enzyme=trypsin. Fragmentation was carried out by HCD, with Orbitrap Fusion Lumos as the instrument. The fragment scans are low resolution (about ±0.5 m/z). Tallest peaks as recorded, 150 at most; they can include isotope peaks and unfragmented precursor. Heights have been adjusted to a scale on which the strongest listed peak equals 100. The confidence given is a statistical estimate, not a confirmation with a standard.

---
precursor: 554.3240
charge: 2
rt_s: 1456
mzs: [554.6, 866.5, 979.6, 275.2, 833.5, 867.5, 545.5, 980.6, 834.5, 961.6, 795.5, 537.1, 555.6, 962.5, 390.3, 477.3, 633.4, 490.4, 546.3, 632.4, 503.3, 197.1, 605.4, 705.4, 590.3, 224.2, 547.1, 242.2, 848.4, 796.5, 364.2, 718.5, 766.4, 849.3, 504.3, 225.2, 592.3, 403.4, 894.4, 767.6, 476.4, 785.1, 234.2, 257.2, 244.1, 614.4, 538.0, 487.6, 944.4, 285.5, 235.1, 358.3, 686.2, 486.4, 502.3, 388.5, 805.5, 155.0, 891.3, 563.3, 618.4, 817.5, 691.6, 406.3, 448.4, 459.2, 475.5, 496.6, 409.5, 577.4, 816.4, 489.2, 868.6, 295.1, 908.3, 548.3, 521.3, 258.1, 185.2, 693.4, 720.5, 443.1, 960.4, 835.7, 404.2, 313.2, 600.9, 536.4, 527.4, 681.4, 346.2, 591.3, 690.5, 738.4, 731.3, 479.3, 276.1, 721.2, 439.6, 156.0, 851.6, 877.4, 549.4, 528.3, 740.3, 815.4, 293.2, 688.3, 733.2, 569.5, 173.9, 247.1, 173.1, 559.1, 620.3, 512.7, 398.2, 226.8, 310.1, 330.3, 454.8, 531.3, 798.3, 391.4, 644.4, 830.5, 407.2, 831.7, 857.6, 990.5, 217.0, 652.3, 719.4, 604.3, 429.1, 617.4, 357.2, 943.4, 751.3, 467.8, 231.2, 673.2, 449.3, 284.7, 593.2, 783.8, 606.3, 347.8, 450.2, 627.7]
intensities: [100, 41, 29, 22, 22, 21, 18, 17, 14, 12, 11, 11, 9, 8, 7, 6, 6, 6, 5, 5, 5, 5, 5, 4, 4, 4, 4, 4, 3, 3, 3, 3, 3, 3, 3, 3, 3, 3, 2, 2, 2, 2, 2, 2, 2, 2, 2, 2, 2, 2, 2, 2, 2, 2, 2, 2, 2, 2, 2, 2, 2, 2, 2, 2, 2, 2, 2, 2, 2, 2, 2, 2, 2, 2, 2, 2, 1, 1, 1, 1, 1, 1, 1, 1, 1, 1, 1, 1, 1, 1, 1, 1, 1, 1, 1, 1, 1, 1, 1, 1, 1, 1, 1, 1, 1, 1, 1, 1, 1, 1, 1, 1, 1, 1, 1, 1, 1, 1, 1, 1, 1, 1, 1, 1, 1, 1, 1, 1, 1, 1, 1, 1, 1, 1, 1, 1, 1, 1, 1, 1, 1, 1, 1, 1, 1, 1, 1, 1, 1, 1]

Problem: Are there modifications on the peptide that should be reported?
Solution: No, none to report.

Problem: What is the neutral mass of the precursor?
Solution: It comes to 1106.633 Da, via (m/z − 1.00728) × 2.

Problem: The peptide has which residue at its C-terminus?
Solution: It is lysine (K).

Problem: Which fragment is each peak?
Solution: b(2)-H2O+ = 224.2 | b(2)+ = 242.2 | y(2)+ = 275.2 | b(3)+ = 313.2 | y(3)+ = 390.3 | y(3)+ isotope = 391.4 | b(4)+ = 476.4 | y(8)++ = 490.4 | y(4)+ = 503.3 | p-H2O++ = 545.5 | b(5)+ = 605.4 | b(5)+ isotope = 606.3 | y(5)-H2O+ = 614.4 | y(5)+ = 632.4 | b(6)+ = 718.5 | b(6)+ isotope = 719.4 | y(6)+ = 795.5 | y(6)+ isotope = 796.5 | b(7)-H2O+ = 815.4 | b(7)-NH3+ = 816.4 | b(7)+ = 833.5 | b(7)+ isotope = 834.5 | y(7)-H2O+ = 848.4 | y(7)+ = 866.5 | y(7)+ isotope = 867.5 | b(8)+ = 961.6 | b(8)+ isotope = 962.5 | y(8)+ = 979.6 | y(8)+ isotope = 980.6

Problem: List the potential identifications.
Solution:
* KLAYEIDKK (99%)

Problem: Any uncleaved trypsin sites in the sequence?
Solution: Total missed: 2 (after K1 and K8).

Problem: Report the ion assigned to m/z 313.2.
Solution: m/z 313.2 is due to b(3)+, that is, the first 3 residues (KLA), charge 1+.